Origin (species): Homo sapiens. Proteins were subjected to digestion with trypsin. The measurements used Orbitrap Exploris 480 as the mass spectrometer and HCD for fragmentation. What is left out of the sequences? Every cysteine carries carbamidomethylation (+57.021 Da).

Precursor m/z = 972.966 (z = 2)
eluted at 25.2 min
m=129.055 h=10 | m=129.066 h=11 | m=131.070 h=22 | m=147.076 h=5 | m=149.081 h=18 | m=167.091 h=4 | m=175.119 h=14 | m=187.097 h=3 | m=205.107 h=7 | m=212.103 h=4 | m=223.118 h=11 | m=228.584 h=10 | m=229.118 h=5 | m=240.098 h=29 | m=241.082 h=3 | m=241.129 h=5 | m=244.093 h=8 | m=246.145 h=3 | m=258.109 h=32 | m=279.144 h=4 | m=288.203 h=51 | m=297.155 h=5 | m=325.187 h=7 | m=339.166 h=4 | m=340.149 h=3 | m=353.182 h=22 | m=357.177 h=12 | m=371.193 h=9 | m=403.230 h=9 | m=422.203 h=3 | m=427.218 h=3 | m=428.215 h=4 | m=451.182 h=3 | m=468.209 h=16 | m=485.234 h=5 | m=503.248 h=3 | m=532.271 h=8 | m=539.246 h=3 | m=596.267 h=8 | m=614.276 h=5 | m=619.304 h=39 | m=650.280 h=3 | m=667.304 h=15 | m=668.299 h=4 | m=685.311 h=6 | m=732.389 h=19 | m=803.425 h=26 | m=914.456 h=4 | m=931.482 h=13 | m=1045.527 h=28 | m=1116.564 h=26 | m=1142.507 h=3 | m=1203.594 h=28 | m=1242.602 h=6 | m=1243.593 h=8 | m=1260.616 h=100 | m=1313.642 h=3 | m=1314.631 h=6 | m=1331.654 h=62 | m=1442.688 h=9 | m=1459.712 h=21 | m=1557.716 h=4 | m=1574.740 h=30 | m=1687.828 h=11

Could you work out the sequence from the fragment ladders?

Neutral mass 1943.917 Da (precursor m/z 972.966, 2+).

y series from the C-terminal end, starting value H2O + H+ (19.018):
y1 175.119: +156.101 = R
y2 288.203: +113.084 = L/I
y3 403.230: +115.027 = D
y4 532.271: +129.041 = E
y5 619.304: +87.033 = S
y6 732.389: +113.085 = L/I
y7 803.425: +71.036 = A
y8 931.482: +128.057 = Q
y9 1045.527: +114.045 = N
y10 1116.564: +71.037 = A
y11 1203.594: +87.030 = S
y12 1260.616: +57.022 = G
y13 1331.654: +71.038 = A
y14 1459.712: +128.058 = Q
y15 1574.740: +115.028 = D
y16 1687.828: +113.088 = L/I
Step from the final y ion to the whole peptide (MH+): 257.10 = a gap that may be A + W, or C(+57.02) + P, or E + Q (this step gives no order)

From the N-terminus, the b series, with one proton (1.007) as its origin:
b2 258.109: +257.102 = a gap that may be A + W, or C(+57.02) + P, or E + Q (this step gives no order)
b3 371.193: +113.084 = L/I
b5 614.276: +243.083 = a gap that may be D + Q, or E + N, or G + W (this step gives no order)
b6 685.311: +71.035 = A
b? 1142.507: +457.196 = a gap, left open

That gives (257.102 Da)LDQAGSANQALSEDLR; these steps do not settle the rest. L stands for leucine or isoleucine, which have the same mass.

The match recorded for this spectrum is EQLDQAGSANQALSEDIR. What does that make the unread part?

EQ accounts for the 257.102 gap (calc. 257.101).
Calculated mass 1943.918 Da; observed 1943.917 Da.

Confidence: very high
Annotated peaks: 129.066 AG internal; 175.119 y1; 229.118 LD internal; 240.098 b2-H2O; 241.082 b2-NH3; 244.093 DQ internal; 258.109 b2; 288.203 y2; 353.182 b3-H2O; 357.177 QLD internal; 371.193 b3; 403.230 y3; 428.215 LDQA internal; 468.209 b4-H2O; 485.234 QLDQ internal; 532.271 y4; 596.267 b5-H2O; 614.276 b5; 619.304 y5; 667.304 b6-H2O; 685.311 b6; 732.389 y6; 803.425 y7; 914.456 y8-NH3; 931.482 y8; 1045.527 y9; 1116.564 y10; 1142.507 b11; 1203.594 y11; 1242.602 y12-H2O; 1243.593 y12-NH3; 1260.616 y12; 1313.642 y13-H2O; 1314.631 y13-NH3; 1331.654 y13; 1442.688 y14-NH3; 1459.712 y14; 1557.716 y15-NH3; 1574.740 y15; 1687.828 y16